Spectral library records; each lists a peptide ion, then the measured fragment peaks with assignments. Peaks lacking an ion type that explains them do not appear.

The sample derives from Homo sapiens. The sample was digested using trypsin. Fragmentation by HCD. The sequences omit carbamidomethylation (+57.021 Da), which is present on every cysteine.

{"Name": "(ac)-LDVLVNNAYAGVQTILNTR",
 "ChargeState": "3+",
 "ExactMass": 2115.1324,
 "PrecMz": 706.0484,
 "ms2": [[101.070,9,"Q immonium"],[128.106,14,"a(1)"],[136.075,99,"Y immonium"],[175.118,9,"y(1)"],[229.091,8,"int(NN)"],[235.105,7,"int(AY)"],[271.127,50,"b(2)"],[276.163,17,"y(2)"],[300.128,11,"int(NNA)"],[328.160,7,"int(VNN)"],[342.197,7,"a(3)"],[370.194,73,"b(3)"],[390.207,25,"y(3)"],[414.236,15,"y(7)-H2O++"],[483.278,53,"b(4)"],[503.290,44,"y(4)"],[582.345,30,"b(5)"],[616.374,30,"y(5)"],[717.419,65,"y(6)"],[810.428,28,"b(7)"],[827.474,9,"y(7)-H2O"],[828.445,12,"y(7)-NH3"],[845.478,100,"y(7)"],[881.466,75,"b(8)"],[984.537,8,"y(9)-NH3"],[1001.564,85,"y(9)"],[1055.571,7,"y(10)-NH3"],[1072.604,81,"y(10)"],[1235.663,44,"y(11)"]]}
Reliability: 0.99

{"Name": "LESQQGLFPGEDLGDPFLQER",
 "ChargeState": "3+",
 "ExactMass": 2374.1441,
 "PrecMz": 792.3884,
 "ms2": [[175.118,15,"y(1)"],[242.149,5,"int(LQ)"],[284.124,7,"int(PGE)"],[395.214,29,"y(6)++"],[399.149,33,"int(PGED)"],[545.307,14,"y(4)"],[692.373,6,"y(5)"],[736.853,52,"y(13)++"],[739.364,6,"b(7)-NH3"],[756.393,8,"b(7)"],[789.426,100,"y(6)"],[810.387,21,"y(14)++"],[887.433,8,"y(7)-NH3"],[903.450,23,"b(8)"],[904.450,32,"y(7)"],[961.475,62,"y(8)"],[1074.561,15,"y(9)"],[1189.593,5,"y(10)"],[1301.625,7,"b(12)"]]}
Reliability: 0.99